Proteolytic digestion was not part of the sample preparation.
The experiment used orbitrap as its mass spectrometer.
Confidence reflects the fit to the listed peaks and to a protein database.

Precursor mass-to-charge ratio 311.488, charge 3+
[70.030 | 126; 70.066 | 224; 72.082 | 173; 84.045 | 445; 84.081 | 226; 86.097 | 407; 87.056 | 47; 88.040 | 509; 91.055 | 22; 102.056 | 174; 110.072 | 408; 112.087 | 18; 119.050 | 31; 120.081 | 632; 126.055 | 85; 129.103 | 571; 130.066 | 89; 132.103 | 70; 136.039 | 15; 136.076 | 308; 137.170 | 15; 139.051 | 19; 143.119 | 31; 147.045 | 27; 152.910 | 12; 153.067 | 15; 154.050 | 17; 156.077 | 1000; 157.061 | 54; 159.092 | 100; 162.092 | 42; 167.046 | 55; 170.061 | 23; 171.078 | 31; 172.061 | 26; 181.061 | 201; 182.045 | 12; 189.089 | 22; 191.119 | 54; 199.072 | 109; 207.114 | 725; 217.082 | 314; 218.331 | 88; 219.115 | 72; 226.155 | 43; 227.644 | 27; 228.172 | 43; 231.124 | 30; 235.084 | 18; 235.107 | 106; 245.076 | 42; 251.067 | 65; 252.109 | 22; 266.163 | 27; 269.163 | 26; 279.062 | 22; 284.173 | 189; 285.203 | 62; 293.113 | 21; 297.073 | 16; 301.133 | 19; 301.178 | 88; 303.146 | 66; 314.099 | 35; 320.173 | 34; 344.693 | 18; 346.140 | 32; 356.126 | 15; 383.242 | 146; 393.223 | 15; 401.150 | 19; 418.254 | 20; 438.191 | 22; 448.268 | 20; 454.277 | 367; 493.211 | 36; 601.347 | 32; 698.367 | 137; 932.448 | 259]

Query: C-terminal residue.
H = histidine.

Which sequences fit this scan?
DESFAVKH (confidence 0.99)

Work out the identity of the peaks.
156.08 = y1 | 207.11 = int. SF-28 | 120.08 = imm(F) | 88.04 = a1 | 84.05 = imm(E-18) | 110.07 = imm(H) | 454.28 = y4 | 217.08 = a2 | 932.45 = parent | 84.08 = imm(K-17) | 284.17 = y2 | 102.06 = imm(E) | 72.08 = imm(V) | 383.24 = y3 | 235.11 = int. SF | 301.18 = y5^2 | 219.12 = int. FA | 191.12 = int. FA-28 | 228.17 = int. VK | 245.08 = b2 | 314.10 = b3-18 | 601.35 = y5 | 266.16 = y2-18 | 227.64 = y4^2 | 344.69 = y6^2

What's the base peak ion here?
That's y1 at m/z 156.077, in other words the last residue (H), charge 1+.

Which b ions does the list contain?
b2.

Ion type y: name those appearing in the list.
y1, y2, y3, y4, y5 and y6.

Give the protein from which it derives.
Peptidyl-prolyl cis-trans isomerase G (PPIG, Q13427), residues 97 to 104.